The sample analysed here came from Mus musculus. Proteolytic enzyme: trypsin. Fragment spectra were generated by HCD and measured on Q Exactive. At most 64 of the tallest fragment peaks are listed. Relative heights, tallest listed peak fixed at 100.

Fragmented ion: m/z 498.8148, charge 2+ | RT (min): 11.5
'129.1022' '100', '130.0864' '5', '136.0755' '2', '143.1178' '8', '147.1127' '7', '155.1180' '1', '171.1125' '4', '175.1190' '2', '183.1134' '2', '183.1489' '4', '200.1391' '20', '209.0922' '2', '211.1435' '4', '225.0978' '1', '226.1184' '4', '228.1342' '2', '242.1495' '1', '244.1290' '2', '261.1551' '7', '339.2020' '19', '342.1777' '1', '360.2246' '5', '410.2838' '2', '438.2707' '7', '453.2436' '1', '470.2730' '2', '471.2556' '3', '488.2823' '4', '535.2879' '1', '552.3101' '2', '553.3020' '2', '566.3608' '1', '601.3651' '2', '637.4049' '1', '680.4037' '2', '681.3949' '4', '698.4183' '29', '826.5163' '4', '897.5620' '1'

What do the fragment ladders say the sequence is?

A precursor at m/z 498.8148 with charge 2+ means a neutral mass of 995.615 Da.

y ions: C-terminus first, starting mass water plus a proton (19.018):
y1 147.1127: +128.0949 = K
y2 261.1551: +114.0424 = N
y3 360.2246: +99.0695 = V
y4 488.2823: +128.0577 = Q
y5 601.3651: +113.0828 = L/I
y6 698.4183: +97.0532 = P
y7 826.5163: +128.0980 = K
Last y -> MH+ (whole peptide): 170.11 = tentatively A + V, or G + L/I, order unknown

b series | from N-terminus | start H+ (1.007):
b2 171.1125: +170.1052 = tentatively A + V, or G + L/I, order unknown
b 637.4049: +466.2924 = a gap, left open
Last b -> MH+ - H2O (whole peptide): 341.21 = a gap, left open

What the steps support is {170.1052}KPLQVNK; they leave the rest open. L = Leu or Ile.

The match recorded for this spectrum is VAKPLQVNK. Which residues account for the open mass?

170.1052 = VA (calculated 170.106)
The peptide's calculated mass is 995.613 Da.

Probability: 0.99
Identified fragments:
129.10,y1-H2O
130.09,y1-NH3
143.12,a2
147.11,y1
171.11,b2
244.13,y2-NH3
261.16,y2
339.20,int. PLQ
342.18,int. QVN
360.22,y3
438.27,int. PLQV
470.27,y4-H2O
471.26,y4-NH3
488.28,y4
552.31,int. PLQVN
601.37,y5
637.40,b6
681.39,y6-NH3
698.42,y6
826.52,y7